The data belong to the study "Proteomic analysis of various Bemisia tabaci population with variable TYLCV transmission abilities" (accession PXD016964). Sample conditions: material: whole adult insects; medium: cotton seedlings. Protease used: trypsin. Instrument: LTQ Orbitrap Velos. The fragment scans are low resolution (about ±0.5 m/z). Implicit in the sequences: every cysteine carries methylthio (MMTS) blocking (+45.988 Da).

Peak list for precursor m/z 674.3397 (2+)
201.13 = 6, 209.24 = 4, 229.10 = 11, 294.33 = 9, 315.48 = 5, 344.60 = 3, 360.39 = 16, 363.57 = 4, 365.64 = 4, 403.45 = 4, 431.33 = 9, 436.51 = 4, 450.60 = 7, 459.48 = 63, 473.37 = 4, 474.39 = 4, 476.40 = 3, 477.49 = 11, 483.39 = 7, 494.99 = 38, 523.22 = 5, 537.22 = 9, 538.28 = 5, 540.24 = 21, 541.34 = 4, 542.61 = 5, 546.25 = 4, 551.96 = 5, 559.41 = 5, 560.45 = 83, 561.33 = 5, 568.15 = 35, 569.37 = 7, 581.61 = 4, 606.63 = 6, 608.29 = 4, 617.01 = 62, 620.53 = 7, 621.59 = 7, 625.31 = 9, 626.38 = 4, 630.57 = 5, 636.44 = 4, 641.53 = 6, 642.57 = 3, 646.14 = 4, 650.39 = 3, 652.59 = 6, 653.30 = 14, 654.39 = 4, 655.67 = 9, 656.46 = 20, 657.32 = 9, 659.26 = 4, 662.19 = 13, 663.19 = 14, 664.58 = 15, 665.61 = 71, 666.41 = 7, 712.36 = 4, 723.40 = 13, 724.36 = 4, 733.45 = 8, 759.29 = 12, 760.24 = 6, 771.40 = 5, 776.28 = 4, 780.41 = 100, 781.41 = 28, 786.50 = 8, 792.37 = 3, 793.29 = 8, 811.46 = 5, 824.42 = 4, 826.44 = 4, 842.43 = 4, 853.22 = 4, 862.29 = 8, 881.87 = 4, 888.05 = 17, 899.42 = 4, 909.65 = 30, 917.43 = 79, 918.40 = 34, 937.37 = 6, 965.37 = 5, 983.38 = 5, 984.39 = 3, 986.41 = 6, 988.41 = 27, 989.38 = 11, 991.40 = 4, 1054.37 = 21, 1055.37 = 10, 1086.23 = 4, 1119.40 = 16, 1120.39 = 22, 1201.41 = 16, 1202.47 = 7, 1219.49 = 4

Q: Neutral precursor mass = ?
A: Subtract 1.00728 from the m/z and multiply the result by 2: 1346.665 Da.

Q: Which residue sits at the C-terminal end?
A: Lysine, symbol K.

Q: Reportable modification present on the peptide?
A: Nope.

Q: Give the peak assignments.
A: 294.33 [y2 +FK] | 537.22 [y5 +TAA] | 723.40 [y7 +SV] | 780.41 [y8 +G] | 917.43 [y9 +H] | 459.48 [y9²⁺] | 988.41 [y10 +A] | 494.99 [y10²⁺] | 1119.40 [y11 +M] | 560.45 [y11²⁺] | 617.01 [y12²⁺ +I] | 229.10 [b2 +DI] | 431.33 [b4 +MA] | 568.15 [b5 +H] | 625.31 [b6 +G] | 712.36 [b7 +S] | 811.46 [b8 +V] | 983.38 [b10 +TA] | 1054.37 [b11 +A] | 1201.41 [b12 +F] | 899.42 [y9-H2O] | 793.29 [b8-H2O] | 965.37 [b10-H2O] | 201.13 [a2] | 540.24 [a5] | 665.61 [parent-H2O²⁺] | 626.38 [b6 M+1] | 724.36 [y7 M+1] | 781.41 [y8 M+1] | 918.40 [y9 M+1] | 984.39 [b10 M+1] | 989.38 [y10 M+1] | 1055.37 [b11 M+1] | 1202.47 [b12 M+1]

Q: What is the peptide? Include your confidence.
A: DIMAHGSVTAAFK
P(correct): 99%
Alternatives: -